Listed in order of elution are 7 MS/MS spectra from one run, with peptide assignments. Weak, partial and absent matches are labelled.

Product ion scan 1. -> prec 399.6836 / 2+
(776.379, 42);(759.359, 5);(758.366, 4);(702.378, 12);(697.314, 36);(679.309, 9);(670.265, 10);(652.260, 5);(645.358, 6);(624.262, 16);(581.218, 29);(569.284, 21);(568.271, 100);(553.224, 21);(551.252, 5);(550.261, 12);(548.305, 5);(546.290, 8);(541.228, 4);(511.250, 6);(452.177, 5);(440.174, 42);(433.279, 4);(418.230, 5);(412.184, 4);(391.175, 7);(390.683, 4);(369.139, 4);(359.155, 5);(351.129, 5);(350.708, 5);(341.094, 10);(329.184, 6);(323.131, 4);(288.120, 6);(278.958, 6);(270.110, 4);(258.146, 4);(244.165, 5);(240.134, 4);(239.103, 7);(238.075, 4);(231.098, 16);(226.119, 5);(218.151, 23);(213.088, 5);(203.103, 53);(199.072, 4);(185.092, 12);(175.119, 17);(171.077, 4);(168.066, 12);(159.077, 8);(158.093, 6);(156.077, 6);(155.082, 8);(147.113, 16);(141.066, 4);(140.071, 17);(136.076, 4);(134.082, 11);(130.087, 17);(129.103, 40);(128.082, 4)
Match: TEGAAEAK, carrying a sodium ion in place of a proton (+21.982 Da) at an undetermined site
ID confidence: probable
Fragment matches: y6 (568.271), a2 (203.103), y1-18 (129.103), y7 (697.314), b6 (581.218), y2 (218.151), a6 (553.224), y1-17 (130.087), b2 (231.098), y1 (147.113), a7 (624.262), y6-18 (550.261), y7-18 (679.309), prec-17^2 (391.175), b3 (288.120), y5 (511.250), b7 (652.260), int. GAAE[Cation:Na] (351.129), b2-18 (213.088), b4 (359.155), b3-18 (270.110), b5-18 (412.184), prec-18^2 (390.683)

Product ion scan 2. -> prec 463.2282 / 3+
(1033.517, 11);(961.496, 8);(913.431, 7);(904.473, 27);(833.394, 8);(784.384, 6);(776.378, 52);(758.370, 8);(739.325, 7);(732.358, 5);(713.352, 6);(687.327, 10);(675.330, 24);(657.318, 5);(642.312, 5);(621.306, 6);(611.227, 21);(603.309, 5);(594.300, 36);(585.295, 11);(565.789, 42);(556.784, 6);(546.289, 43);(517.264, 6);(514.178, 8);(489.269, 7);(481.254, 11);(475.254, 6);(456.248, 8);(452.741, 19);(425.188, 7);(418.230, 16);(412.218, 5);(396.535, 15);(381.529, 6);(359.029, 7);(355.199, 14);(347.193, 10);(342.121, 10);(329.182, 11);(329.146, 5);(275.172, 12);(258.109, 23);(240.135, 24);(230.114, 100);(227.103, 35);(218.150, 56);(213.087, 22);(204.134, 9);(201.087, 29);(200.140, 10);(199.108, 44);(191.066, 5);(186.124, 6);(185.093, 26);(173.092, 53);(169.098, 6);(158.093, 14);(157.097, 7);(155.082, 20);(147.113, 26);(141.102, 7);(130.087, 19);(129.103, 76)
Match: not identified

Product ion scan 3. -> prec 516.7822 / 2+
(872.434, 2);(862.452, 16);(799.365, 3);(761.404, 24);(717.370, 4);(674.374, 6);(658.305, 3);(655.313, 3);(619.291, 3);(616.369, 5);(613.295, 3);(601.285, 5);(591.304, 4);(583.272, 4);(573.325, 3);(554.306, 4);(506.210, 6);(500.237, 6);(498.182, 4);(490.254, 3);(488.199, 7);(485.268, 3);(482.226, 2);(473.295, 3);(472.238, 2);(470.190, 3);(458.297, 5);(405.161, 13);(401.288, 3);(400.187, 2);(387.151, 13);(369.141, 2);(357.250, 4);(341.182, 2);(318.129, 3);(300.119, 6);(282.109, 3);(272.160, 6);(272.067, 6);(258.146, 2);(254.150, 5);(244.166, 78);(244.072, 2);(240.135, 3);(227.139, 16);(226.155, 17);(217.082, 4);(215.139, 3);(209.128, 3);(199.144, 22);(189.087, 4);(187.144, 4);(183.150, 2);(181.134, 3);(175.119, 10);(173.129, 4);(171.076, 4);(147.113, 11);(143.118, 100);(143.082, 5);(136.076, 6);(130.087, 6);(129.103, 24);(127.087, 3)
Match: [Carbamidomethyl]-LTSTDTIPK
ID confidence: probable
Fragment matches: a1 (143.118), y2 (244.166), y7 (761.404), y1-18 (129.103), y2-18 (226.155), y8 (862.452), y2-17 (227.139), int. TSTD (405.161), y1 (147.113), b2 (272.160), y6 (674.374), y1-17 (130.087), int. TDT-18 (300.119), y4 (458.297), b2-18 (254.150), int. TS (189.087), int. TI-28 (187.144), int. TD (217.082), int. TS-18 (171.076), y3 (357.250), b6-18 (658.305), int. TI (215.139), int. TDT (318.129), y5 (573.325), b3-18 (341.182)

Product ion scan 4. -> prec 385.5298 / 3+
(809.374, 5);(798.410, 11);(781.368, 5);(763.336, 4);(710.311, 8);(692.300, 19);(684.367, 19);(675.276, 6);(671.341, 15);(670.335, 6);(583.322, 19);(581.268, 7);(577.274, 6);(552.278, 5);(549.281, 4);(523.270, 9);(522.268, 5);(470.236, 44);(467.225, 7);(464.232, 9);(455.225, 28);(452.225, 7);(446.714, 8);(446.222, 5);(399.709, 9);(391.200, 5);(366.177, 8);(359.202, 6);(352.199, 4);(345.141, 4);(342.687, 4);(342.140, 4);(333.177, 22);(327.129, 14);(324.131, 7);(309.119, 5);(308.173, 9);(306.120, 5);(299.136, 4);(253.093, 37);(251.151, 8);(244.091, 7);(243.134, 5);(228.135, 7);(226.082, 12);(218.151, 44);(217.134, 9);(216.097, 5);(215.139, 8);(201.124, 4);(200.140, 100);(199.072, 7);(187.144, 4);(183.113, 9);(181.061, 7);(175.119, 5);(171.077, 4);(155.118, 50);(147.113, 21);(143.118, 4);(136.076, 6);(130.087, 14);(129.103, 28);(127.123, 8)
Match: [Carbamidomethyl]-GLENTLHDAK
ID confidence: likely
Fragment matches: a2 (200.140), y2 (218.151), y4 (470.236), int. HD (253.093), y8-18^2 (455.225), y1-18 (129.103), y3 (333.177), y1 (147.113), y6 (684.367), y5 (583.322), y1-17 (130.087), int. ENT-18 (327.129), int. EN-18 (226.082), y7 (798.410), y7^2 (399.709), y8^2 (464.232), int. LH (251.151), int. LHD (366.177), int. TL (215.139), y4-18 (452.225), b2 (228.135), int. TLHD (467.225), int. HDA (324.131), int. EN (244.091), y7-17^2 (391.200), int. NT (216.097), int. LE (243.134), y6^2 (342.687), y2-17 (201.124), int. ENT (345.141), int. TLH (352.199), int. TL-28 (187.144)

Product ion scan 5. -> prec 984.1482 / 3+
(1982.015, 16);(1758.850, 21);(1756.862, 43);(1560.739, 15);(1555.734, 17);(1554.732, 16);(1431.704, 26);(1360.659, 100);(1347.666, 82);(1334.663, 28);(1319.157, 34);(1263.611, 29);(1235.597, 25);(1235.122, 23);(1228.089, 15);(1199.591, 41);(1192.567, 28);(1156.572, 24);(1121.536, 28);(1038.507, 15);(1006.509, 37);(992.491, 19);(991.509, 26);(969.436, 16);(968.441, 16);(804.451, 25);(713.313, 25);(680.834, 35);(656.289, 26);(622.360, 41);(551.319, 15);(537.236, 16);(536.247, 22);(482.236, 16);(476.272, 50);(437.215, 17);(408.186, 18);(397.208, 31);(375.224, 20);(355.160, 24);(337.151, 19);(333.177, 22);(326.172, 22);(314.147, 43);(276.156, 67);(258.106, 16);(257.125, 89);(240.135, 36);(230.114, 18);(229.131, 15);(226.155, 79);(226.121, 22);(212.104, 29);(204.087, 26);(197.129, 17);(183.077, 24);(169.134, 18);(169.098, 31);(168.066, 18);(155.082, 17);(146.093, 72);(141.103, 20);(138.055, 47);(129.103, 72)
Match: AQGPAASAEEPK[Carboxymethyl]PVEAPAANSDQTVTVKE
ID confidence: unlikely
Fragment matches: b3 (257.125), y26^2 (1347.666), y2 (276.156), y4 (476.272), y9 (1006.509), int. PAA (240.135), int. PVEA (397.208), int. AAS-18 (212.104), y24^2 (1263.611), y28-17^2 (1431.704), y7 (804.451), b2-17 (183.077), int. GPA (226.121), int. PVE (326.172), y3 (375.224), b4-17 (337.151), b5-17 (408.186), int. AAS (230.114), y23^2 (1228.089), a3 (229.131)

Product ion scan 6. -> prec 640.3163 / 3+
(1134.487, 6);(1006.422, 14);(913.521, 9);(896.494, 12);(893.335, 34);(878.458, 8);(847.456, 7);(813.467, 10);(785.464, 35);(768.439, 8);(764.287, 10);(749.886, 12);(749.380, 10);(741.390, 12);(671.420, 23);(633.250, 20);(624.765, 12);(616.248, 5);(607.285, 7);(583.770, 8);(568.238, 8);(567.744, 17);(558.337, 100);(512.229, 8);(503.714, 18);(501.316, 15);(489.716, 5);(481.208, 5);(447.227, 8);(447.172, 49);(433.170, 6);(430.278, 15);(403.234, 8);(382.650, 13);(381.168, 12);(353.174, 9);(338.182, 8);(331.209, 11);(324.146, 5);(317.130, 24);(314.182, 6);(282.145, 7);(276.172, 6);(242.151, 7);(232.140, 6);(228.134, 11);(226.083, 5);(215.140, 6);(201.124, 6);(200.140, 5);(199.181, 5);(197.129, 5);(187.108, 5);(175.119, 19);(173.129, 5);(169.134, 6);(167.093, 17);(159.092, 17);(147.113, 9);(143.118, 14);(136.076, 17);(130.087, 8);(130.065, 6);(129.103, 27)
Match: [Carbamidomethyl]-HWHDMELQNLGAVVGR
ID confidence: possible
Lower-ranked matches: HWH[Carbamidomethyl]DMELQNLGAVVGR [unlikely]; H[Carbamidomethyl]WHDMELQNLGAVVGR [unlikely]
Fragment matches for the leading candidate: y6 (558.337), b6^2 (447.172), y8 (785.464), b6 (893.335), b4^2 (317.130), y7 (671.420), b4 (633.250), y1 (175.119), b7^2 (503.714), b8^2 (567.744), a1 (167.093), immonium W (159.092), y5 (501.316), y4 (430.278), b7 (1006.422), b5^2 (382.650), y9-17 (896.494), b2 (381.168), b9^2 (624.765), y3 (331.209), int. NL (228.134), b5 (764.287), a2 (353.174), y9 (913.521), y8-17 (768.439), int. LQ (242.151), y2 (232.140), b8 (1134.487), y3-17 (314.182), b9-17^2 (616.248), int. WH (324.146), int. NL-28 (200.140)

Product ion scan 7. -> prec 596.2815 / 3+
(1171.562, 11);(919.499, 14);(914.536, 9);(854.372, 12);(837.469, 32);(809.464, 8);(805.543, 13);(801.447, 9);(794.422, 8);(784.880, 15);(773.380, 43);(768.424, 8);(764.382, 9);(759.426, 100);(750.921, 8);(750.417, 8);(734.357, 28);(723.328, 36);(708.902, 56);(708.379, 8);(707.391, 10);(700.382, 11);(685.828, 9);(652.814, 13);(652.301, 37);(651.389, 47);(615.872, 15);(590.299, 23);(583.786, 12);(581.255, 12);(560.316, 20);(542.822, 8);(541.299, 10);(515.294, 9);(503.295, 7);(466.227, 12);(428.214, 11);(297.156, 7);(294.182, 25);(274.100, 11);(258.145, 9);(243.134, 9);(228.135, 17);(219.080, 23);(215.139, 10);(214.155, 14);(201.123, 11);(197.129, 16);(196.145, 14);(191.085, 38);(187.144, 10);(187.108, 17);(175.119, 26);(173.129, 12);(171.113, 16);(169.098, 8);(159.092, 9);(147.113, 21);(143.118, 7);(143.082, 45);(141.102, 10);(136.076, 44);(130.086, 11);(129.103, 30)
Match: SMTPAQADLEFLENAK and a sodium ion in place of a proton (+21.982 Da), position not fixed by the fragments
ID confidence: possible
Fragment matches: a2 (191.085), y1-18 (129.103), y13^2 (734.357), b2 (219.080), y1 (147.113), y14^2 (784.880), y1-17 (130.086), y2-17 (201.123), y10 (1171.562), y12^2 (685.828)

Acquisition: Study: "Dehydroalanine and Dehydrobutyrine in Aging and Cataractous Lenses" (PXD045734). The sample derives from Homo sapiens. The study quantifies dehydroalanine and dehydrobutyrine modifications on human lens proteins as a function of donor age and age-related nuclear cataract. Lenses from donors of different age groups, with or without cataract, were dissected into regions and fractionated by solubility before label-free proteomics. Conditions of this sample: material: lens fiber cells; extract: urea-insoluble fraction. For digestion, trypsin was used. Instrument used: Q Exactive. Fragmentation used: HCD.